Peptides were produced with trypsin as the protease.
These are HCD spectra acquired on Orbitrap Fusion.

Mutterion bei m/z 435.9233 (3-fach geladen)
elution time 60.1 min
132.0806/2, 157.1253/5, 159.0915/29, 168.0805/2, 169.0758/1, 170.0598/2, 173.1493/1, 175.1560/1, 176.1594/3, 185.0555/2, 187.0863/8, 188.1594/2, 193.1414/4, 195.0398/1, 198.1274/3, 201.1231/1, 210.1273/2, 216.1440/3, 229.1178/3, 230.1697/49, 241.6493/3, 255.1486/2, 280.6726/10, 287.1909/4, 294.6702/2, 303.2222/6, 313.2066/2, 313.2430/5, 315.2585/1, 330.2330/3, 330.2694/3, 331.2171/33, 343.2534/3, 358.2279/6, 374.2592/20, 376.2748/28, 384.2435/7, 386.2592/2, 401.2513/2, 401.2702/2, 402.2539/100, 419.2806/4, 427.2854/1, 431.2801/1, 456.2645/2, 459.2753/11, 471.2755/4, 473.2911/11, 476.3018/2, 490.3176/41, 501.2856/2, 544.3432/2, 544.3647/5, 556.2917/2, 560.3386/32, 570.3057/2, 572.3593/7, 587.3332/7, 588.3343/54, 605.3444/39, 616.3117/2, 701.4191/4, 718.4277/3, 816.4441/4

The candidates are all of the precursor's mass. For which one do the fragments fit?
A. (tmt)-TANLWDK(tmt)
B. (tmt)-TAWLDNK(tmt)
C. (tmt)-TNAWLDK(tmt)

(tmt)-TAWLDNK(tmt) (B). b and y ions that find a matching peak: 3 for A, 9 for B and 2 for C.

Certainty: confident
Peak identities: 376.27 = y1, 490.32 = y2, 605.34 = y3, 718.43 = y4, 331.22 = b1, 402.25 = b2, 588.33 = b3, 701.42 = b4, 816.44 = b5, 473.29 = y2-17, 587.33 = y3-18, 384.24 = b2-18, 303.22 = a1, 374.26 = a2, 560.34 = a3, 201.12 = internal LD-28, 229.12 = internal LD, 159.09 = Imm-W, 230.17 = intact tag